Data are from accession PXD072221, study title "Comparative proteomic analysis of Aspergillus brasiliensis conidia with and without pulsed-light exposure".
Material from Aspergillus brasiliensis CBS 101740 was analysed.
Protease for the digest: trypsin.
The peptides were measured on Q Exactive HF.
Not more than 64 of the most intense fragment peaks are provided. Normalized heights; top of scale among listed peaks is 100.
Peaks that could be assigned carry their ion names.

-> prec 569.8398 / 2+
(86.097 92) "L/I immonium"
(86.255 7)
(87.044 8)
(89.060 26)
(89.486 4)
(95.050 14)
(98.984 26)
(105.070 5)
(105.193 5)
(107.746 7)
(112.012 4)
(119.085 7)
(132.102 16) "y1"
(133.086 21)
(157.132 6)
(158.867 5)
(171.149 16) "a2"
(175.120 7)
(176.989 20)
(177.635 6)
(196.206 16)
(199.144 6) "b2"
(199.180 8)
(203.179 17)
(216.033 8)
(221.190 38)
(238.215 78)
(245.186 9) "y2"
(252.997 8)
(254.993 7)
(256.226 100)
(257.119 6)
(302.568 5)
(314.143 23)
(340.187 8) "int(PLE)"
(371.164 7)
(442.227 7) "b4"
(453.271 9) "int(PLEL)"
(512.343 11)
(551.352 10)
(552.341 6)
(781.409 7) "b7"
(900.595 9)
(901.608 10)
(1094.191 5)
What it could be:
1. VVENPLELLL (near certain, 99%)
Elemental formula: C53H91N11O16; Theoretical neutral mass: 1137.6645 Da; Precursor mass error: +0.5 ppm; Intensity explained: 24%; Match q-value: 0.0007; Organism: Aspergillus brasiliensis; Neutral mass: 1137.665 Da; Order not shown by the fragments: E3-N4, P5-E7